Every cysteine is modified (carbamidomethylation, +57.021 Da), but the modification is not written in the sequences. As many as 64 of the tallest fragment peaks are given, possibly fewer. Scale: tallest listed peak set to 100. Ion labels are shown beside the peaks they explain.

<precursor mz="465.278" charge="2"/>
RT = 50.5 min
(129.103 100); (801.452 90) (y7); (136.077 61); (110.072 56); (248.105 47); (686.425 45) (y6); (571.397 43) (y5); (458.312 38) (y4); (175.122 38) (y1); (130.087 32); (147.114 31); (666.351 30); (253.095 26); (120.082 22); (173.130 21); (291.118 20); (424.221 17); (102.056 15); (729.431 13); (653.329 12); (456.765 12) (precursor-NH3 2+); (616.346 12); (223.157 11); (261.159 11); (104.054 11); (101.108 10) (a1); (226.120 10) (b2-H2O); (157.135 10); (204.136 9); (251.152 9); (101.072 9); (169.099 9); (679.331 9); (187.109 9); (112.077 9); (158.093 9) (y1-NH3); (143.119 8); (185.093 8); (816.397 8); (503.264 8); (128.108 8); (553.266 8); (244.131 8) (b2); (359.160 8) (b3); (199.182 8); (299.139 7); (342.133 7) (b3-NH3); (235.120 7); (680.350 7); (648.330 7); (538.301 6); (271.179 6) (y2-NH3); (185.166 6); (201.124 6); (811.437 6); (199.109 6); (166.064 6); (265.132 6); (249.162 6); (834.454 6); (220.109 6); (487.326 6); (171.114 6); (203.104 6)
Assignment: KDDIGLIR
Certainty: near certain, 99%
PTMs: none | Molecular formula: C40H72N12O13 | Backbone bonds with an ion: 5 of 7 | Order not fixed by the main ion series: G5-I7

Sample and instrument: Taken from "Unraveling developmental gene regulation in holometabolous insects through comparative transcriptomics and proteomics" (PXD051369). This one is from Bombyx mori. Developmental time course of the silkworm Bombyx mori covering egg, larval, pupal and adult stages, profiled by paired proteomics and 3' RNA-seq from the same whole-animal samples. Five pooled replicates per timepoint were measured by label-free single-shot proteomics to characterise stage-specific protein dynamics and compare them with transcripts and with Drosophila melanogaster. Experimental condition: material: whole animal; time: egg, freshly laid (white); stage: egg. Digestion was done with trypsin. Tandem mass spectra were obtained on Orbitrap Exploris 480 by means of HCD fragmentation.